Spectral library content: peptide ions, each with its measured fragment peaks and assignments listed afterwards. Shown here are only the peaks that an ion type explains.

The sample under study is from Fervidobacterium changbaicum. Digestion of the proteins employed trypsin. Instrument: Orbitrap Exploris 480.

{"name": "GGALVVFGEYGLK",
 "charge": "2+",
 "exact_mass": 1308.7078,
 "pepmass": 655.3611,
 "Mz": [129.102, 912.481, 813.413, 186.087, 299.170, 147.112, 1011.548, 271.176, 666.339, 136.076, 370.244, 398.239, 480.278, 260.196, 130.086, 185.165, 317.218, 171.113, 213.159, 120.081],
 "rel_int": [100, 88, 66, 60, 42, 39, 38, 38, 37, 29, 29, 28, 25, 23, 19, 16, 15, 14, 9, 9],
 "annotation": ["y1-H2O", "y8", "y7", "b3", "b4", "y1", "y9", "a4", "y6", "immonium Y", "a5", "b5", "y4", "y2", "y1-NH3", "internal LV-CO", "y3", "internal GL", "internal LV", "immonium F"]}
Confidence: 99%